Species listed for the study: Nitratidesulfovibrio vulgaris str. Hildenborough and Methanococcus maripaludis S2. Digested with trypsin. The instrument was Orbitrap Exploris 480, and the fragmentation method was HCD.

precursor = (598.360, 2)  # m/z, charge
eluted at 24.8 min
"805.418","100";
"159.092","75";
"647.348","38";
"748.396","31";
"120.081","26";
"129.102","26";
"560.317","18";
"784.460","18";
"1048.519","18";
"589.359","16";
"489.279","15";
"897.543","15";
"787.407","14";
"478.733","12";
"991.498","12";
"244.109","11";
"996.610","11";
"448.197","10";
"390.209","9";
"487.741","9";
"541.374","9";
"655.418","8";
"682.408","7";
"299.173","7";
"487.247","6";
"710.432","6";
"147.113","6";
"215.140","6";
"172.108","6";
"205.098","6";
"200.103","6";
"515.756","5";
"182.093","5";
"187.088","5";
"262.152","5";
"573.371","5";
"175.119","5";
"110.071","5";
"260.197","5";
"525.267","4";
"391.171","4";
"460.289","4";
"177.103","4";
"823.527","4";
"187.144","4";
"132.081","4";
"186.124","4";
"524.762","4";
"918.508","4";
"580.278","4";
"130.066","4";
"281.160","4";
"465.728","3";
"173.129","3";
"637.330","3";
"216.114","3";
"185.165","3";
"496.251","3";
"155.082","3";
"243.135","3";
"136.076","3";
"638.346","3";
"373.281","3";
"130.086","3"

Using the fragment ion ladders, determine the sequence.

The precursor m/z of 598.360 at charge 2+ translates to a neutral mass of 1194.705 Da.

y ladder (C-terminus first), start = water + proton (19.018):
y1 147.113: +128.095 = K
y2 260.197: +113.084 = L/I
y3 373.281: +113.084 = L/I
y5 541.374: +168.093 = a gap that may be A + P (this step gives no order)
y6 655.418: +114.044 = N
y7 784.460: +129.042 = E
y8 897.543: +113.083 = L/I
y9 996.610: +99.067 = V
Between the last y ion and the whole peptide (MH+): 199.10 = a gap that may be A + Q (this step gives no order)

In the b series, reading runs from the N-terminus and begins at a proton (1.007):
b2 200.103: +199.096 = a gap that may be A + Q (this step gives no order)
b3 299.173: +99.070 = V

Reading, N- to C-terminus: <gap 199.096>VLEN<gap 168.093>LLK (unresolved stretches are given as masses). Any L could be I.

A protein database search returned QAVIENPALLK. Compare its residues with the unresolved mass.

- QA: calculated 199.096, observed 199.096
- PA: calculated 168.090, observed 168.093
The peptide's calculated mass is 1194.697 Da.

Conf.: 99%
Fragment ions:
805.418: b8-18
129.102: y1-18
784.460: y7
589.359: precursor-18^2+
897.543: y8
996.610: y9
541.374: y5
655.418: y6
299.173: b3
147.113: y1
172.108: a2
200.103: b2
182.093: b2-18
260.197: y2
918.508: b9-18
281.160: b3-18
637.330: b6-18
373.281: y3
130.086: y1-17
Probable co-eluting peptide: FGWGTSAVQSR (2+), giving y1 175.119, b2 205.098, y2 262.152, y3 390.209, b4 448.197, y4 489.279, y5 560.317, y6 647.348, y7 748.396, y9 991.498, y10 1048.519